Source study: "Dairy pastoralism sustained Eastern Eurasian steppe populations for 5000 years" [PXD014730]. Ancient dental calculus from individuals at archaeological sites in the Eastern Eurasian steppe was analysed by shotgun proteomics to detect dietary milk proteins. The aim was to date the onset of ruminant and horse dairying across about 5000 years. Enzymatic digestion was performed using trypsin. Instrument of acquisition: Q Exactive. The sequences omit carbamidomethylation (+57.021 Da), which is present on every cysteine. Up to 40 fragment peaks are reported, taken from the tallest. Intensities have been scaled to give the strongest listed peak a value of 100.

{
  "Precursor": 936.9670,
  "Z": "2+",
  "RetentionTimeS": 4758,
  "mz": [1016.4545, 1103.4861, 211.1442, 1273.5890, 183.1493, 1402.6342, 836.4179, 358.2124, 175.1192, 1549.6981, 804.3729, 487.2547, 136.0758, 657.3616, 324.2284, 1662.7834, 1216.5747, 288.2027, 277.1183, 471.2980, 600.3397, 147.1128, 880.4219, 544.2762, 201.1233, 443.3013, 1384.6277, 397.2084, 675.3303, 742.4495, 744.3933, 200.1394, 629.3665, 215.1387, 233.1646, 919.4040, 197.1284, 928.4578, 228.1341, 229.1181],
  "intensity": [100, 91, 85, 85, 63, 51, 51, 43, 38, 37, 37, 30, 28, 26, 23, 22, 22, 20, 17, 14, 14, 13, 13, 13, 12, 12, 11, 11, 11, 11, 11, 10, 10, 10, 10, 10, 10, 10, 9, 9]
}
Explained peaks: 175.1192 y1 | 183.1493 a2 | 201.1233 internal LS | 211.1442 b2 | 277.1183 internal FE | 288.2027 y2 | 324.2284 b3 | 358.2124 internal PLF | 443.3013 a4 | 471.2980 b4 | 487.2547 internal PLFE | 544.2762 internal PLFEG | 600.3397 b5 | 629.3665 a6 | 657.3616 b6 | 675.3303 y5 | 804.3729 y6 | 880.4219 y15^2 | 919.4040 y7 | 928.4578 prec-NH3^2 | 1016.4545 y8 | 1103.4861 y9 | 1216.5747 y10 | 1273.5890 y11 | 1384.6277 y12-H2O | 1402.6342 y12 | 1549.6981 y13 | 1662.7834 y14
Leading candidate: IPLFEGLSPDEQ(+0.98)EELR
Reliability: probable
Calculated monoisotopic mass: 1871.9153 Da | Intensity explained: 83% | Cleavages seen: 13 of 15 | Precursor neutral mass: 1871.919 Da